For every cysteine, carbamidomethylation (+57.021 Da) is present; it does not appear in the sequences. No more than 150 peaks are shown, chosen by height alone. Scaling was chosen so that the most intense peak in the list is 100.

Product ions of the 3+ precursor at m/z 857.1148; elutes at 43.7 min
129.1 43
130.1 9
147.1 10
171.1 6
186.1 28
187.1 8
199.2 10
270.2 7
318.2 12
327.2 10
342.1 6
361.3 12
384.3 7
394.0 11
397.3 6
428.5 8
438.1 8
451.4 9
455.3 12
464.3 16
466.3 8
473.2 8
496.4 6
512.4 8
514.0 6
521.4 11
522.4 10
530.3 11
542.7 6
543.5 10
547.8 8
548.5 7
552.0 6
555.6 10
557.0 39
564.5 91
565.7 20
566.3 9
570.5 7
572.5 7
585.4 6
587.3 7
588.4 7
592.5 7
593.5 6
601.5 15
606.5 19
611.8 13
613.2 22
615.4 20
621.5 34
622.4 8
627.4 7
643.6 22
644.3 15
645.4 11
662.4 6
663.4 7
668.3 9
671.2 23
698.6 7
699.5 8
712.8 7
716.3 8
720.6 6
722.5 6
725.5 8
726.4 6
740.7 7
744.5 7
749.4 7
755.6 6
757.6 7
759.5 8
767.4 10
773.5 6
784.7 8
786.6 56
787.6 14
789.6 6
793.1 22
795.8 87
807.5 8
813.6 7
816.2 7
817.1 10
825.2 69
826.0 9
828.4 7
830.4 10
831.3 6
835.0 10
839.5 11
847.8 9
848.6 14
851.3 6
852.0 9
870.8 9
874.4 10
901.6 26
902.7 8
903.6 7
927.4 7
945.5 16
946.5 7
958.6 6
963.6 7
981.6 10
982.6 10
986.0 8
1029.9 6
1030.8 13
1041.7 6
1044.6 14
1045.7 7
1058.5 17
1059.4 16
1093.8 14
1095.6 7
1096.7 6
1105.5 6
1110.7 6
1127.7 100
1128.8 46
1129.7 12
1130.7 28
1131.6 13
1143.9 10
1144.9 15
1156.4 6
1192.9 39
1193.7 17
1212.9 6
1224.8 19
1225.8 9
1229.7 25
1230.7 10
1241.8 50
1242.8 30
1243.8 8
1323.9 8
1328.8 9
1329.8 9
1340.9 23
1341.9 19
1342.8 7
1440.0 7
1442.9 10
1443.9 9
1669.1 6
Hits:
* GKPTAGSCAAGTAVVNPEDPTKVTLK (very strong, 99%)
Modifications: only the fixed ones
Mass error: +0.3 ppm
Explained intensity: 54%
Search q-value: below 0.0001
Organism: Toxoplasma gondii
Observed mass: 2568.323 Da
Order not shown by the fragments: G1-K2, P3-T4, E18-D19, P20-V23, T24-L25
Labelled peaks:
| m/z | ion |
|---|---|
| 129.1 | y(1)-H2O |
| 147.1 | y(1) |
| 186.1 | b(2) |
| 361.3 | y(3) |
| 384.3 | b(4) |
| 394.0 | y(7)²⁺ |
| 451.4 | b(10)²⁺ or y(8)²⁺ |
| 455.3 | b(5) |
| 512.4 | b(6) |
| 530.3 | b(12)²⁺ |
| 557.0 | b(13)-H2O²⁺ or y(16)³⁺ |
| 564.5 | y(10)²⁺ |
| 570.5 | y(5)-H2O |
| 606.5 | b(14)-H2O²⁺ |
| 615.4 | b(14)²⁺ |
| 621.5 | y(11)²⁺ |
| 671.2 | y(12)²⁺ |
| 720.6 | y(13)²⁺ |
| 759.5 | b(8) |
| 786.6 | y(7) |
| 787.6 | y(7) isotope |
| 795.8 | y(24)³⁺ |
| 813.6 | b(9)-NH3 |
| 830.4 | b(9) |
| 831.3 | b(9) isotope |
| 835.0 | b(18)²⁺ or y(16)²⁺ |
| 870.8 | y(17)²⁺ |
| 901.6 | b(10) or y(8) |
| 958.6 | b(11) |
| 982.6 | b(21)-H2O²⁺ |
| 986.0 | y(19)²⁺ |
| 1030.8 | y(9) |
| 1041.7 | b(12)-H2O |
| 1058.5 | y(21)²⁺ |
| 1093.8 | y(22)²⁺ |
| 1110.7 | y(10)-NH3 |
| 1127.7 | y(10) |
| 1128.8 | y(10) isotope |
| 1130.7 | b(13) |
| 1131.6 | b(13) isotope |
| 1192.9 | y(24)²⁺ |
| 1229.7 | b(14) |
| 1230.7 | b(14) isotope |
| 1241.8 | y(11) |
| 1242.8 | y(11) isotope |
| 1328.8 | b(15) |
| 1329.8 | b(15) isotope |
| 1340.9 | y(12) |
| 1341.9 | y(12) isotope |
| 1440.0 | y(13) |
| 1442.9 | b(16) |
| 1443.9 | b(16) isotope |
| 1669.1 | y(16) |

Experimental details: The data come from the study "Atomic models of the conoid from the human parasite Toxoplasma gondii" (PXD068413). Sample origin: Toxoplasma gondii. Peptides were generated by digestion with trypsin. The mass spectrometer used for acquisition was Orbitrap Eclipse. Fragment tolerance: 0.5 m/z.